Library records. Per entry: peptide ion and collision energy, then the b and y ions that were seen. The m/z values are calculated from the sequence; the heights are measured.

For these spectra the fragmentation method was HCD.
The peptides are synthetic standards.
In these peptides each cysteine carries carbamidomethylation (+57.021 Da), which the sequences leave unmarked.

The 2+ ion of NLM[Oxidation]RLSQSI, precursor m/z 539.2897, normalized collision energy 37
132.102 84 = y1 | 219.134 100 = y2 | 228.134 26 = b2 | 322.681 5 = b5 2+ | 347.193 2 = y3
366.197 4 = b6 2+ | 375.170 5 = b3 | 531.271 42 = b4 | 644.355 32 = b5 | 703.410 40 = y6
731.387 40 = b6 | 850.445 35 = y7 | 859.445 30 = b7 | 946.477 12 = b8 | 963.529 2 = y8

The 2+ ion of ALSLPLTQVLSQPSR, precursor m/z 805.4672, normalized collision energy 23
175.119 2 = y1 | 185.128 5 = b2 | 272.160 18 = b3 | 359.204 17 = y3 | 385.245 19 = b4
487.262 3 = y4 | 574.294 9 = y5 | 595.381 2 = b6 | 613.349 51 = y11 2+ | 669.891 4 = y12 2+
687.378 6 = y6 | 713.407 5 = y13 2+ | 786.447 5 = y7 | 824.488 2 = b8 | 914.505 5 = y8
923.556 2 = b9 | 1015.553 7 = y9 | 1036.640 3 = b10 | 1128.637 2 = y10 | 1225.690 100 = y11
1251.731 4 = b12

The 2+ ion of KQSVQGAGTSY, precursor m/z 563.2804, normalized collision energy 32
182.081 84 = y1 | 257.161 7 = b2 | 269.113 100 = y2 | 314.674 3 = b6 2+ | 344.193 5 = b3
350.193 4 = b7 2+ | 370.161 4 = y3 | 378.704 2 = b8 2+ | 427.182 3 = y4 | 429.227 4 = b9 2+
472.743 2 = b10 2+ | 498.219 2 = y5 | 555.241 6 = y6 | 571.320 19 = b5 | 628.341 15 = b6
683.299 4 = y7 | 699.378 29 = b7 | 756.400 23 = b8 | 857.448 32 = b9 | 944.480 16 = b10

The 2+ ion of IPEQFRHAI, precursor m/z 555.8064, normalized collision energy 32
132.102 2 = y1 | 203.139 3 = y2 | 211.144 4 = b2 | 340.198 4 = y3 | 386.217 2 = y6 2+
450.738 5 = y7 2+ | 454.741 3 = b7 2+ | 490.259 6 = b8 2+ | 496.299 4 = y4 | 499.264 100 = y8 2+
643.367 9 = y5 | 771.426 21 = y6 | 900.469 25 = y7 | 979.511 1 = b8 | 997.521 21 = y8

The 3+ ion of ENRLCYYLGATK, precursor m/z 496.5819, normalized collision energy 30
147.113 18 = y1 | 244.093 2 = b2 | 245.155 4 = y5 2+ | 248.160 32 = y2 | 319.198 11 = y3
326.687 2 = y6 2+ | 337.158 3 = b5 2+ | 376.219 95 = y4 | 400.194 8 = b3 | 418.690 4 = b6 2+
489.303 100 = y5 | 500.221 1 = b7 2+ | 513.278 8 = b4 | 622.826 8 = y10 2+ | 652.366 55 = y6
673.309 31 = b5 | 679.848 13 = y11 2+ | 815.430 27 = y7 | 836.372 26 = b6 | 975.460 7 = y8
999.435 14 = b7

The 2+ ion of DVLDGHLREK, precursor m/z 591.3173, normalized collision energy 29
147.113 13 = y1 | 215.103 91 = b2 | 276.155 6 = y2 | 328.187 11 = b3 | 341.703 3 = y5 2+
370.214 43 = y6 2+ | 427.728 29 = y7 2+ | 432.257 20 = y3 | 443.214 6 = b4 | 453.743 3 = b8 2+
484.270 100 = y8 2+ | 518.265 10 = b9 2+ | 533.804 39 = y9 2+ | 545.341 24 = y4 | 637.294 9 = b6
682.399 16 = y5 | 739.421 76 = y6 | 750.378 6 = b7 | 854.448 71 = y7 | 906.479 3 = b8
967.532 53 = y8 | 1035.522 6 = b9

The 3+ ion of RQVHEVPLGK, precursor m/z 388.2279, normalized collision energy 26
147.113 14 = y1 | 204.134 31 = y2 | 207.639 7 = y4 2+ | 261.151 40 = b4 2+ | 285.167 5 = b2
317.218 9 = y3 | 325.672 100 = b5 2+ | 375.206 76 = b6 2+ | 384.235 29 = b3 | 390.224 7 = y7 2+
414.271 64 = y4 | 423.733 17 = b7 2+ | 480.275 5 = b8 2+ | 508.785 5 = b9 2+ | 513.340 16 = y5
521.294 19 = b4 | 642.382 14 = y6 | 650.337 21 = b5 | 749.405 38 = b6

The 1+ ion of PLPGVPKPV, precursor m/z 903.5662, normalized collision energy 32
211.144 14 = b2 | 215.139 100 = y2 | 308.197 3 = b3 | 343.234 5 = y3 | 365.218 24 = b4
440.287 82 = y4 | 464.287 42 = b5 | 539.355 4 = y5 | 561.340 4 = b6 | 689.434 8 = b7
693.429 98 = y7 | 806.513 7 = y8

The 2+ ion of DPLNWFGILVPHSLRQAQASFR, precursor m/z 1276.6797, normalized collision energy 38
175.119 16 = y1 | 213.087 5 = b2 | 322.187 3 = y2 | 326.171 8 = b3 | 409.219 4 = y3
440.214 15 = b4 | 480.257 3 = y4 | 608.315 4 = y5 | 626.293 9 = b5 | 679.352 2 = y6
699.373 11 = y12 2+ | 748.908 4 = y13 2+ | 773.362 4 = b6 | 805.450 5 = y14 2+ | 807.411 5 = y7
830.383 3 = b7 | 890.502 7 = y16 2+ | 943.467 3 = b8 | 964.037 2 = y17 2+ | 1057.076 6 = y18 2+
1114.098 5 = y19 2+ | 1170.640 2 = y20 2+ | 1219.166 100 = y21 2+ | 1397.740 3 = y12